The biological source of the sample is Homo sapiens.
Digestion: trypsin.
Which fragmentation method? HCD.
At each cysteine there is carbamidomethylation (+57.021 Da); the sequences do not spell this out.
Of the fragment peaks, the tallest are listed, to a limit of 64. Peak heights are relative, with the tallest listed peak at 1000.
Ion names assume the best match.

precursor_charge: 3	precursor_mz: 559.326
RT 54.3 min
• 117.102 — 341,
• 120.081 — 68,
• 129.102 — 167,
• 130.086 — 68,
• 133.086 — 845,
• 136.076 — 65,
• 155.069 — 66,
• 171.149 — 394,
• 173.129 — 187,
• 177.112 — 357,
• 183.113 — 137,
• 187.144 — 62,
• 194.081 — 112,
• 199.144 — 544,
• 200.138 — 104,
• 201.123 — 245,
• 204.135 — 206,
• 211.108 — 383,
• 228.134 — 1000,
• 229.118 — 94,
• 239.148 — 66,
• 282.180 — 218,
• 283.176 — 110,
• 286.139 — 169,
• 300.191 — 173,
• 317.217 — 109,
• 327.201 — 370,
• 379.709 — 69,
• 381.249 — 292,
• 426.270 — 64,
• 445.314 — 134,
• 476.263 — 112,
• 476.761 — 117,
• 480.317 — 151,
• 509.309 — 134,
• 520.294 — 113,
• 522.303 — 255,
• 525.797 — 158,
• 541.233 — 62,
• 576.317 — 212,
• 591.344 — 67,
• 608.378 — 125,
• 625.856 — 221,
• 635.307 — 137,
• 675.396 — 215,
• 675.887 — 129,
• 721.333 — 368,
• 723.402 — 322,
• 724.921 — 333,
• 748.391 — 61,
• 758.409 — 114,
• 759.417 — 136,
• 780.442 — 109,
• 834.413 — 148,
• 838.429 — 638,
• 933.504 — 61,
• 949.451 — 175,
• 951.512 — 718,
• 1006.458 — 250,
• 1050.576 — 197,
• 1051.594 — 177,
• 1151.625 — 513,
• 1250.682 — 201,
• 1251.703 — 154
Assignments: 228.134 b2 | 951.512 y8 | 838.429 y7 | 199.144 VV internal | 1151.625 y10 | 171.149 VV-CO internal | 211.108 b2-NH3 | 327.201 b3 | 724.921 y13++ | 723.402 y6 | 201.123 VT internal | 625.856 y11++ | 675.396 y12++ | 576.317 y10++ | 204.135 y2 | 1250.682 y11 | 1050.576 y9 | 173.129 VT-CO internal | 300.191 y3-NH3 | 129.102 y1-H2O | 525.797 y9++ | 183.113 VT-H2O internal | 445.314 y4 | 608.378 b6-H2O | 476.761 y8++ isotope | 476.263 y8++ | 317.217 y3 | 780.442 y14-NH3++ | 200.138 a2 | 229.118 LD internal | 130.086 y1-NH3 | 136.076 Imm-Y | 426.270 b4 | 933.504 y8-H2O
Call: VQVVVTVLDYDKLGK [uncertain, 50%]; VQVVVTVLDYDKIGK [uncertain, 50%]
The sequence fits with Ile and with Leu.